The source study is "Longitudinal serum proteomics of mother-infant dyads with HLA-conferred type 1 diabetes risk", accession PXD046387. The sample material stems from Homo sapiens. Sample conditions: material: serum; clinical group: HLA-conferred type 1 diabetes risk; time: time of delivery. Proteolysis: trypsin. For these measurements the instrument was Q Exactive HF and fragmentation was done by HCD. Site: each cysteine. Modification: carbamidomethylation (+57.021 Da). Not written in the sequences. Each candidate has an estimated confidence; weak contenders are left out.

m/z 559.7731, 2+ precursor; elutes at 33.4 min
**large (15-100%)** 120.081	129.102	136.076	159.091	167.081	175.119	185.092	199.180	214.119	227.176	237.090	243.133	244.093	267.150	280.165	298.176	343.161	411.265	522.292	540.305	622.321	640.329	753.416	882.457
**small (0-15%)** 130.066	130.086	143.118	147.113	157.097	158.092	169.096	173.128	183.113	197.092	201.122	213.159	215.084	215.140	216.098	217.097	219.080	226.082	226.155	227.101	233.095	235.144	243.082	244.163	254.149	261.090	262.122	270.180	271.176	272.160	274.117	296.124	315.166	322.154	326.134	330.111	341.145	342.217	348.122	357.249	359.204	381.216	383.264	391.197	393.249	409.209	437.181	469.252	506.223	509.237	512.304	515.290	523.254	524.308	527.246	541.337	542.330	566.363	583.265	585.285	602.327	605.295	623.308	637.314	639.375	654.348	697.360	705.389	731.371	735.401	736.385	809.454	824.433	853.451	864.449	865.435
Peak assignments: {"y2": 237.090, "b2": 214.119, "b3": 343.161, "b5": 527.246, "b6": 640.329, "b7": 753.416, "b8": 882.457, "y2-H2O": 219.080, "y3-H2O": 348.122, "b2-NH3": 197.092, "b3-NH3": 326.134, "b5-H2O": 509.237, "b6-H2O": 622.321, "b6-NH3": 623.308, "b7-H2O": 735.401, "b7-NH3": 736.385, "b8-H2O": 864.449, "b8-NH3": 865.435, "a3": 315.166, "internal PSI-H2O": 280.165, "internal PSI": 298.176, "internal NEP": 341.145, "internal PSILE": 540.305}
Peptide candidates: {"VNEPSILEMS": "high, 99%"}
Molecular formula: C47H79N11O18S
Precursor error: -0.8 ppm
Share of listed intensity explained: 32%
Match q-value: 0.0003
Observed mass: 1117.532 Da
Termini: one end was not made by the enzyme
Residues the ladder does not order: V1-N2, P4-S5, M9-S10